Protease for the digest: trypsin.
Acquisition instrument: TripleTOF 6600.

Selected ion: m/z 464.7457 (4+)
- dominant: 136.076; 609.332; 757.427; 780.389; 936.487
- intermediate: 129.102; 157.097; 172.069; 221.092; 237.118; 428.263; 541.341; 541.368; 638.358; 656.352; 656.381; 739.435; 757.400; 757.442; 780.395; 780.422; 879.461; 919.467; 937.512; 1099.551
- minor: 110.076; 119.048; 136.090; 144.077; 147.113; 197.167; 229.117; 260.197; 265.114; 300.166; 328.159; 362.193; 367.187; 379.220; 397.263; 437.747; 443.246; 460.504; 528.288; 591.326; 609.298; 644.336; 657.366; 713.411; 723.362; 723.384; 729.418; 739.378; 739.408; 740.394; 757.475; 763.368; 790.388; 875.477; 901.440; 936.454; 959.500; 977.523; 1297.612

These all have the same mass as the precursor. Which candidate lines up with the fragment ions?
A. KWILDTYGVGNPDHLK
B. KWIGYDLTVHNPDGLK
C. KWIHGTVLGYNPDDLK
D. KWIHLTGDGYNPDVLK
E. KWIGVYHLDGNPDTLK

Option: A; peptide: KWILDTYGVGNPDHLK. The number of matched b and y ions is 17 for A, 7 for B, 4 for C, 3 for D and 3 for E.

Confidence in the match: 99%
Fragment annotation:
y1 147.113
y2 260.197
y3 397.263
y5 609.332
y6 723.384
y6^2 362.193
y7 780.395
y8 879.461
y9 936.487
y10 1099.551
y10^3 367.187
b3 428.263
b4 541.341
b5 656.381
b6 757.427
b6^2 379.220
b8 977.523
y1-18 129.102
y5-18 591.326
y7-17 763.368
y9-17 919.467
y12-18 1297.612
b5-18 638.358
b6-18 739.408
b6-17 740.394
b8-18 959.500
b14-17^2 790.388
internal GV 157.097
internal YG 221.092
internal LD 229.117
internal GVGN 328.159
internal ILDT 443.246
imm(Y) 136.076